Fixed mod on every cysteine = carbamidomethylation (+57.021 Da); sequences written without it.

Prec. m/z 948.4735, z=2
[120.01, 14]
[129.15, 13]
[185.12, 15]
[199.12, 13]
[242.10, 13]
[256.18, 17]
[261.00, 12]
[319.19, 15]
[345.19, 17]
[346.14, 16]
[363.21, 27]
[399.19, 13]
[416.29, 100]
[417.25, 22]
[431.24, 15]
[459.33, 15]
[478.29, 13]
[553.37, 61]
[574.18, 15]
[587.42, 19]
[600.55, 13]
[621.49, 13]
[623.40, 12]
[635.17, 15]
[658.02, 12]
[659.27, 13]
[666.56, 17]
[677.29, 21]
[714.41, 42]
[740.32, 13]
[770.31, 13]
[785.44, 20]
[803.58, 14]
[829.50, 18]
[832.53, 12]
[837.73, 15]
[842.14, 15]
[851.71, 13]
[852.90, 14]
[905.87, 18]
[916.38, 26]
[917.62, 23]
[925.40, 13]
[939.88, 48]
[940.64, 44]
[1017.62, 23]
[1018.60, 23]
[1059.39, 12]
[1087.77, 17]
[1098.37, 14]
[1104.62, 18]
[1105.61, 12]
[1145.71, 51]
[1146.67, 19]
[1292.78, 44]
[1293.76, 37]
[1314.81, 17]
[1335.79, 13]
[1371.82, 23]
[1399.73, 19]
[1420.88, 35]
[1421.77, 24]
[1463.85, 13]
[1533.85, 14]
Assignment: QSFLQFQTSYLHPSGR
Assignment confidence: firm, 99%
Molecular formula: C86H126N24O25; Bonds covered: 10 of 15; Protein match: Protein transport protein SEC23 (TGME49_291680, A0A125YTJ1); Residues: 493-508; Organism: Toxoplasma gondii
Fragment annotation:
[120.01, 14] (imm F)
[129.15, 13] (?)
[185.12, 15] (?)
[199.12, 13] (b2-NH3)
[242.10, 13] (?)
[256.18, 17] (?)
[261.00, 12] (?)
[319.19, 15] (y3)
[345.19, 17] (b3-H2O)
[346.14, 16] (?)
[363.21, 27] (b3)
[399.19, 13] (y4-NH3)
[416.29, 100] (y4)
[417.25, 22] (y4 isotope)
[431.24, 15] (?)
[459.33, 15] (b4-NH3)
[478.29, 13] (?)
[553.37, 61] (y5)
[574.18, 15] (?)
[587.42, 19] (b5-NH3)
[600.55, 13] (?)
[621.49, 13] (?)
[623.40, 12] (?)
[635.17, 15] (?)
[658.02, 12] (?)
[659.27, 13] (?)
[666.56, 17] (y6)
[677.29, 21] (?)
[714.41, 42] (?)
[740.32, 13] (?)
[770.31, 13] (?)
[785.44, 20] (?)
[803.58, 14] (?)
[829.50, 18] (y7)
[832.53, 12] (?)
[837.73, 15] (?)
[842.14, 15] (?)
[851.71, 13] (?)
[852.90, 14] (?)
[905.87, 18] (?)
[916.38, 26] (?)
[917.62, 23] (?)
[925.40, 13] (?)
[939.88, 48] (precursor-H2O++)
[940.64, 44] (?)
[1017.62, 23] (y9)
[1018.60, 23] (?)
[1059.39, 12] (?)
[1087.77, 17] (?)
[1098.37, 14] (?)
[1104.62, 18] (?)
[1105.61, 12] (?)
[1145.71, 51] (y10)
[1146.67, 19] (y10 isotope)
[1292.78, 44] (y11)
[1293.76, 37] (y11 isotope)
[1314.81, 17] (?)
[1335.79, 13] (?)
[1371.82, 23] (?)
[1399.73, 19] (?)
[1420.88, 35] (y12)
[1421.77, 24] (y12 isotope)
[1463.85, 13] (b12-NH3)
[1533.85, 14] (y13)

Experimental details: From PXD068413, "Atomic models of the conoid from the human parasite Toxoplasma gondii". Species of origin: Toxoplasma gondii. Protein cleavage by trypsin. Which instrument? Orbitrap Eclipse. MS2 resolution: low (0.5 m/z tolerance).